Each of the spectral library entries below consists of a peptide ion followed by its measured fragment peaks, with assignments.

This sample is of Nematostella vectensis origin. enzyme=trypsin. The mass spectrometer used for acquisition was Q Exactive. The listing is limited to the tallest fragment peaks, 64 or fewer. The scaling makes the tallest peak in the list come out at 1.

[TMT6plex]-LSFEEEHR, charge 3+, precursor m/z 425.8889
850.4951,1.00
835.4369,0.02 <b5>
706.3934,0.07 <b4>
703.4269,0.55
699.3026,0.06 <y5>
693.3683,0.07
685.4155,0.03
681.2920,0.07 <y5-H2O>
678.3997,0.03 <a4>
668.3901,0.06
663.2800,0.02
640.3975,0.01
632.3900,0.12
614.3795,0.19
597.3537,0.14
586.3851,0.07
577.3522,0.12 <b3>
576.3905,0.03
570.2609,0.11 <y4>
569.3586,0.02
559.3423,0.03 <b3-H2O>
552.2503,0.08 <y4-H2O>
549.3574,0.08 <a3>
489.3586,0.02
468.3115,0.09
457.3438,0.03
441.2188,0.07 <y3>
440.3165,0.02
430.2848,0.34 <b2>
429.2803,0.02
423.2083,0.08 <y3-H2O>
412.2740,0.07 <b2-H2O>
402.2899,0.04 <a2>
398.2953,0.03
394.2531,0.03
376.2745,0.04
369.2430,0.02
343.2529,0.12 <b1>
329.2146,0.05
315.2579,0.04 <a1>
312.1765,0.22 <y2>
294.1657,0.01 <y2-H2O>
269.1486,0.02
252.1442,0.02
249.0973,0.02
247.1101,0.04
241.0811,0.01
237.1224,0.05
230.1693,0.08 <whole tag>
221.1023,0.02
220.6617,0.01
215.1539,0.03
207.1120,0.01
193.6386,0.04
175.1183,0.20 <y1>
166.0857,0.17
158.0917,0.03 <y1-NH3>
156.0762,0.02
136.0754,0.01
120.0805,0.63 <imm F>
112.0868,0.02 <imm R-NH3>
110.0712,0.09 <imm H>
103.0557,0.02
102.0549,0.34 <imm E>
P(correct): 99%

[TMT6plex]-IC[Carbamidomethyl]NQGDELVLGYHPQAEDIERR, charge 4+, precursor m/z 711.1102
2097.0356,0.09 <y18>
1924.9799,0.14 <y16>
1795.9330,0.18 <y15>
1682.8563,0.57 <y14>
1672.9165,0.42
1665.8326,0.12 <y14-NH3>
1583.7885,0.98 <y13>
1566.7665,0.15 <y13-NH3>
1470.7042,0.90 <y12>
1453.6843,0.09 <y12-NH3>
1413.6858,0.15 <y11>
1258.6260,0.10 <b9>
1250.6229,0.27 <y10>
1159.5597,0.28 <b8>
1113.5620,0.91 <y9>
1096.5370,0.23 <y9-NH3>
1053.5294,0.11
1046.4757,1.00 <b7>
1029.4479,0.22 <b7-NH3>
1018.4805,0.13 <a7>
957.4615,0.16
939.4540,0.10
917.4328,0.67 <b6>
900.4070,0.35 <b6-NH3>
802.4051,0.26 <b5>
745.3846,0.53 <b4>
728.3587,0.09 <b4-NH3>
688.3681,0.10 <y5>
634.3527,0.23
621.3753,0.14
617.3278,0.57 <b3>
573.3459,0.27 <y4>
570.3022,0.07
534.3442,0.13
503.2837,0.40 <b2>
471.2340,0.15 <LGYH internal>
447.3116,0.13
443.2391,0.16 <y3-NH3>
376.2746,0.16
360.2795,0.08
358.1489,0.19 <GYH internal>
343.2536,0.51 <b1>
340.1392,0.12
331.2195,0.25 <y2>
315.2582,0.10 <a1>
302.0976,0.13 <GDE internal>
301.1286,0.11 <YH internal>
287.1764,0.18 <y4²⁺>
284.0877,0.10 <GDE-H2O internal>
263.6625,0.09
252.1458,0.09
245.0762,0.22 <DE internal>
230.1698,0.28 <whole tag>
226.0817,0.09
213.1592,0.09 <LV internal>
185.1644,0.17 <LV-CO internal>
175.1189,0.85 <y1>
173.0555,0.13 <GD internal>
166.1134,0.10 <y2²⁺>
136.0755,0.19 <imm Y>
112.0871,0.08 <imm R-NH3>
110.0713,0.78 <imm H>
102.0551,0.34 <imm E>
101.0711,0.13 <imm Q>
P(correct): 99%

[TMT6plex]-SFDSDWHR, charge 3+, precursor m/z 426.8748
852.5449,0.03
852.4971,0.28
781.3543,0.33 <b5>
763.3425,0.07 <b5-H2O>
709.3690,0.06
700.3160,0.10 <y5>
695.3677,0.08
694.3679,0.03
682.3033,0.03 <y5-H2O>
679.4229,0.08
666.3255,0.11 <b4>
648.3154,0.11 <b4-H2O>
613.2820,0.13 <y4>
579.2963,0.76 <b3>
578.2938,0.03
507.3133,0.08
498.2559,0.72 <y3>
481.2953,0.05
481.2294,0.47 <y3-NH3>
464.2697,0.40 <b2>
463.2668,0.03
446.2591,0.04 <b2-H2O>
436.2748,0.16 <a2>
420.8690,0.04 <precursor-H2O³⁺>
414.8663,0.03
394.7758,0.15
376.2737,0.06
350.6604,0.05 <y5²⁺>
340.6990,0.07
324.1439,0.07 <WH internal>
317.2013,0.44 <b1>
315.1765,0.08
312.1770,0.69 <y2>
311.1458,0.09
307.1452,0.05 <y4²⁺>
299.1909,0.04
294.1666,0.09 <y2-H2O>
289.2072,0.10 <a1>
277.1400,0.06
252.1446,0.08
248.1804,0.04
230.1696,0.26 <whole tag>
218.6412,0.06
207.1120,0.03
203.0657,0.06 <DS internal>
185.0552,0.06 <DS-H2O internal>
178.9650,0.03
176.1595,0.07
175.1185,0.88 <y1>
175.0708,0.04 <DS-CO internal>
174.1306,0.03
170.0595,0.12
169.5819,0.04
163.0830,0.05
159.0912,1.00 <imm W>
155.0922,0.03
145.0725,0.03
136.0754,0.04
132.0810,0.09
120.0807,0.34 <imm F>
116.0704,0.06
115.0865,0.03
112.0870,0.09 <imm R-NH3>
110.0713,0.46 <imm H>
P(correct): 99%